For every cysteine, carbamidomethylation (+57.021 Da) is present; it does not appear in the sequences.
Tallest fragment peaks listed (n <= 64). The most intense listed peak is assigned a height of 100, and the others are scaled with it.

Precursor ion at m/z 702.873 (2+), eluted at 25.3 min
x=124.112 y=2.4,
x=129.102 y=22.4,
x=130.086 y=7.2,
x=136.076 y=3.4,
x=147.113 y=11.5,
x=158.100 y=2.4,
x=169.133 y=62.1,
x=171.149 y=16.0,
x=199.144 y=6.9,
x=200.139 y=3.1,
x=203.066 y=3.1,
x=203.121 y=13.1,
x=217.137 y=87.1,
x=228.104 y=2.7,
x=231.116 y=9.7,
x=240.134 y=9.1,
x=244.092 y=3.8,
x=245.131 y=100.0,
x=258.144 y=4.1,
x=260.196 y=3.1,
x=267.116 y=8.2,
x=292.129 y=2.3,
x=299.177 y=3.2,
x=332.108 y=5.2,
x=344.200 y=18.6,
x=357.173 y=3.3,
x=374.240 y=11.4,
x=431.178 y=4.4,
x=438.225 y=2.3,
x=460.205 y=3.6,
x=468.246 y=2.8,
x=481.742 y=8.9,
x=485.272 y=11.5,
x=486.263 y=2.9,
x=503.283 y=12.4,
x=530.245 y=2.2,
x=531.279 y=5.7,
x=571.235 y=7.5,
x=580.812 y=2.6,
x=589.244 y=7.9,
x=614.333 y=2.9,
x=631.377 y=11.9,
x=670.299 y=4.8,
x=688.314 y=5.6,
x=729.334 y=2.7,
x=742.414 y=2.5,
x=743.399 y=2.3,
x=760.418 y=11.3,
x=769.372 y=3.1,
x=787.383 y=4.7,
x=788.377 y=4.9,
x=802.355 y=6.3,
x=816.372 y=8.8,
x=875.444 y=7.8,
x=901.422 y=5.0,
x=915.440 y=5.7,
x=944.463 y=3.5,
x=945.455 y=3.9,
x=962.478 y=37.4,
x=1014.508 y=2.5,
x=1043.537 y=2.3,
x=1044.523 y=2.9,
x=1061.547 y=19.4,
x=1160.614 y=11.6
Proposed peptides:
#1 LMVVSDEKENIK (99%)
Elemental formula: C60H105N15O21S; Matched intensity: 74%; Observed mass: 1403.731 Da; Order not fixed by the main ion series: L1-M2
Interpreted peaks:
| m/z | ion |
|---|---|
| 147.113 | y1 |
| 260.196 | y2 |
| 374.240 | y3 |
| 503.283 | y4 |
| 631.377 | y5 |
| 760.418 | y6 |
| 875.444 | y7 |
| 438.225 | y7^2+ |
| 962.478 | y8 |
| 481.742 | y8^2+ |
| 1061.547 | y9 |
| 531.279 | y9^2+ |
| 1160.614 | y10 |
| 580.812 | y10^2+ |
| 245.131 | b2 |
| 344.200 | b3 |
| 129.102 | y1-18 |
| 130.086 | y1-17 |
| 485.272 | y4-18 |
| 742.414 | y6-18 |
| 743.399 | y6-17 |
| 944.463 | y8-18 |
| 945.455 | y8-17 |
| 1043.537 | y9-18 |
| 1044.523 | y9-17 |
| 217.137 | a2 |
| 171.149 | int. VV-28 |
| 199.144 | int. VV |
| 203.066 | int. SD |
| 203.121 | int. MV-28 |
| 231.116 | int. MV |
| 240.134 | int. EK-18 |
| 244.092 | int. EN |
| 258.144 | int. EK |
| 332.108 | int. SDE |
| 431.178 | int. VSDE |
| 460.205 | int. SDEK |

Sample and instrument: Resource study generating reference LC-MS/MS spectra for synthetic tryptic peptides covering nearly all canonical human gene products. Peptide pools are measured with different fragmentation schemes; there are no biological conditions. These are HCD spectra. Material: synthetic peptides.